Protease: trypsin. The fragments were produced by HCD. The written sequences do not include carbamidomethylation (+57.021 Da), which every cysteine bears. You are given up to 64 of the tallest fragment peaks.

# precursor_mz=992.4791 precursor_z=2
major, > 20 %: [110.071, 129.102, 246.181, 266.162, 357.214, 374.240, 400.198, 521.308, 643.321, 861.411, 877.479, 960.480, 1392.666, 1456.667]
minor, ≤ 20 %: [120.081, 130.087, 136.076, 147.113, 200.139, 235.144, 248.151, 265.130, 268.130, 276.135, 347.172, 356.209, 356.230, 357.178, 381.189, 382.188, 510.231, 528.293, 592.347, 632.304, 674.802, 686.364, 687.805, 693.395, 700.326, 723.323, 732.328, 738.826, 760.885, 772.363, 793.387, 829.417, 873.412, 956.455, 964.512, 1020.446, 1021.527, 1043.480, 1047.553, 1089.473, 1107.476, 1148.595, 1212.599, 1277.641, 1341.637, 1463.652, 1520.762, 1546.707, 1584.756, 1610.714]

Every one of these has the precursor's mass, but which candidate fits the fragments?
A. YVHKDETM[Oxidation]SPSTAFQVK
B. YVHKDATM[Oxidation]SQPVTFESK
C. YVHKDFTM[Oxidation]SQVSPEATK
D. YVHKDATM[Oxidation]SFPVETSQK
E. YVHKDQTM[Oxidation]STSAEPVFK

Pick A, YVHKDETM[Oxidation]SPSTAFQVK.

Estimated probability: 99%
Peak identities: 147.113 y1+ +K | 246.181 y2+ +V | 374.240 y3+ +Q | 521.308 y4+ +F | 592.347 y5+ +A | 693.395 y6+ +T | 877.479 y8+ +PS | 964.512 y9+ +S | 1212.599 y11+ +TM[Oxidation] | 1341.637 y12+ +E | 1456.667 y13+ +D | 1584.756 y14+ +K | 861.411 y15++ +H | 400.198 b3+ +YVH | 528.293 b4+ +K | 643.321 b5+ +D | 772.363 b6+ +E | 873.412 b7+ +T | 1020.446 b8+ +M[Oxidation] | 1107.476 b9+ +S | 1463.652 b13+ | 732.328 b13++ | 1610.714 b14+ +F | 129.102 y1-H2O+ | 130.087 y1-NH3+ | 356.230 y3-H2O+ | 357.214 y3-NH3+ | 1047.553 y10-CH4SO+ | 1148.595 y11-CH4SO+ | 1277.641 y12-CH4SO+ | 1392.666 y13-CH4SO+ | 1520.762 y14-CH4SO+ | 829.417 y15-CH4SO++ | 382.188 b3-H2O+ | 956.455 b8-CH4SO+ | 1043.480 b9-CH4SO+ | 1089.473 b9-H2O+ | 687.805 b12-H2O++ | 723.323 b13-H2O++ | 235.144 a2+ | 960.480 parent-CH4SO++ | 266.162 int(HK) | 276.135 int(FQ) | 347.172 int(AFQ) | 357.178 int(PSTA) | 381.189 int(HKD) | 510.231 int(HKDE) | 632.304 int(PSTAFQ) | 110.071 immonium H | 120.081 immonium F | 136.076 immonium Y